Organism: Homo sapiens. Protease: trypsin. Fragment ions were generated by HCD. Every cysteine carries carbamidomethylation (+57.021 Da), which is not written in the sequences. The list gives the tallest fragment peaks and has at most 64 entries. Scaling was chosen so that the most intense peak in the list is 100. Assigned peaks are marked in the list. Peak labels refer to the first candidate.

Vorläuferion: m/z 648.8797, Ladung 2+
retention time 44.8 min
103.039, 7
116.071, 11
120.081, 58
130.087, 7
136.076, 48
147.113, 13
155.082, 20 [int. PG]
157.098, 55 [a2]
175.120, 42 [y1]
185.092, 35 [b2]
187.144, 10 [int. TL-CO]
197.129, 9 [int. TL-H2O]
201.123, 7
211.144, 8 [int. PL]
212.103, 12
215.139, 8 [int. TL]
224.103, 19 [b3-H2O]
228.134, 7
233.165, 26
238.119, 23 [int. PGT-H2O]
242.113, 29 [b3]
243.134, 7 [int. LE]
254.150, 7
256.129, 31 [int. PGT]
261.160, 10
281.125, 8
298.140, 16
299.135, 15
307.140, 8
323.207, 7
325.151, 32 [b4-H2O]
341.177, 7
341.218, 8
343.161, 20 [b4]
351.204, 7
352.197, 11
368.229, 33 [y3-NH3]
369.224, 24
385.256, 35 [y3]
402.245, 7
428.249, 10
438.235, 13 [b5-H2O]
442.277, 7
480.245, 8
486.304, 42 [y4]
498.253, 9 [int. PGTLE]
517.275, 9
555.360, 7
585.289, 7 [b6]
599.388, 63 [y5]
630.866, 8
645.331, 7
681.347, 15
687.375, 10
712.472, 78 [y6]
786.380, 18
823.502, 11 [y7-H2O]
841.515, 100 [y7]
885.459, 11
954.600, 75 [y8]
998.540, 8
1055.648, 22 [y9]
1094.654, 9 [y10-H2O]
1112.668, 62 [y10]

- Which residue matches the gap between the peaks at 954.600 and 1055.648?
  Measured gap 101.048 versus residue mass 101.048: a match to threonine (T).

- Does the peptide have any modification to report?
  Nope.

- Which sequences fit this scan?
  SPGTLEILTPLR
Confidence: very strong, 99%